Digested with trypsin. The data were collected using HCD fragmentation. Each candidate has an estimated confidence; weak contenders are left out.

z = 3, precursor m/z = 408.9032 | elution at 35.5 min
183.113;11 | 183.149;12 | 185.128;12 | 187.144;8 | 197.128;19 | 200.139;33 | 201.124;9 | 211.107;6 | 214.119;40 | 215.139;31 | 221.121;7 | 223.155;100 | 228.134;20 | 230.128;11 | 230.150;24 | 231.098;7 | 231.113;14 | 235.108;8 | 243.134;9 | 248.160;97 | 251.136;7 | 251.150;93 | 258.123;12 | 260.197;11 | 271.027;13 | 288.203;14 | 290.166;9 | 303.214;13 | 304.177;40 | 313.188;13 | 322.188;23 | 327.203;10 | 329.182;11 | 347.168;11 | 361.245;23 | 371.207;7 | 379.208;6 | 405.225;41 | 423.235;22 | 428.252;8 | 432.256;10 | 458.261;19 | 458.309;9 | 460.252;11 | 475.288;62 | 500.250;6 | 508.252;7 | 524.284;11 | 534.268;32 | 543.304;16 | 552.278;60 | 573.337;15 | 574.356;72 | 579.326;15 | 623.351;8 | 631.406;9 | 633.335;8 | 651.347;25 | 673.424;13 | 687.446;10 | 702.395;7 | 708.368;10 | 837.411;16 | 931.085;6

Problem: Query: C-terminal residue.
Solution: Lysine (K)

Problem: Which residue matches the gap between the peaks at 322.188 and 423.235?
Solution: Spacing 101.047 -> threonine (T), residue mass 101.048.

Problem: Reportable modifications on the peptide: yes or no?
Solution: The answer is no.

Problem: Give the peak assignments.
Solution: 248.160: y2; 361.245: y3; 475.288: y4; 574.356: y5; 673.424: y6; 251.150: b2; 322.188: b3; 423.235: b4; 552.278: b5; 651.347: b6; 230.150: y2-H2O; 458.261: y4-NH3; 304.177: b3-H2O; 405.225: b4-H2O; 534.268: b5-H2O; 633.335: b6-H2O; 223.155: a2; 524.284: a5; 623.351: a6; 185.128: int(IA); 187.144: int(IT-CO); 197.128: int(IT-H2O); 200.139: int(NI-CO); 214.119: int(VN); 215.139: int(IT); 228.134: int(NI); 231.098: int(TE); 313.188: int(VVN); 327.203: int(VNI); 329.182: int(NIT); 428.252: int(VNIT)

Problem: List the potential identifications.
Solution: HIATEVVNITK 0.99
Probable second peptide in the scan: QFIEEFEKR/3 at m/z 409.21, with 303.214: y2; 432.256: y3; 579.326: y4; 708.368: y5; 837.411: y6